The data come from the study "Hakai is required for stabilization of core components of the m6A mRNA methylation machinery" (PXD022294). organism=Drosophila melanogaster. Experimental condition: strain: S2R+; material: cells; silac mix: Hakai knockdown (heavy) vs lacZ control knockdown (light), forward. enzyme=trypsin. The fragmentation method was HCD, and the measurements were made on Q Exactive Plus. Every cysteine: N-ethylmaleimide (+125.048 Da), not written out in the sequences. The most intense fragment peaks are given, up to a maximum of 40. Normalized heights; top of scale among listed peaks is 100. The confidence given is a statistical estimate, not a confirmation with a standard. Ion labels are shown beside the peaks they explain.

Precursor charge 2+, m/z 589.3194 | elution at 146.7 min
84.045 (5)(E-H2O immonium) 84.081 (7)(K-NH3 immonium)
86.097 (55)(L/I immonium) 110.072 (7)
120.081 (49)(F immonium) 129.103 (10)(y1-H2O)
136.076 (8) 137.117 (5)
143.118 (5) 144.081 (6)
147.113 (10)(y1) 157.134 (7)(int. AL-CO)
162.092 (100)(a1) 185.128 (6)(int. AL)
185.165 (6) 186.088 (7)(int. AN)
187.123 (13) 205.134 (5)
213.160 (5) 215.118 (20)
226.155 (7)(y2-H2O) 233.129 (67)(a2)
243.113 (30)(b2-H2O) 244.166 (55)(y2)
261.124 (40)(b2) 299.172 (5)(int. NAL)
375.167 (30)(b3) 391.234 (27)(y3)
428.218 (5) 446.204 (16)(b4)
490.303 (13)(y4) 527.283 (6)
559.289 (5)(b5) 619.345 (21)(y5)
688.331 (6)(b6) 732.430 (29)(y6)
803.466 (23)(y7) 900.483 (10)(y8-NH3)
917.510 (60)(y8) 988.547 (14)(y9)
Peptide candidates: {"(ac)-FANALEVFPK": 0.85}
Modified residues: acetylation on the N-terminus
Explained intensity: 89%
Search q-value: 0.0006
Protein match: T-complex protein 1 subunit theta (CCT8, Q7K3J0)
Location: 441-450
Protein's organism: Drosophila melanogaster
Measured neutral mass: 1176.624 Da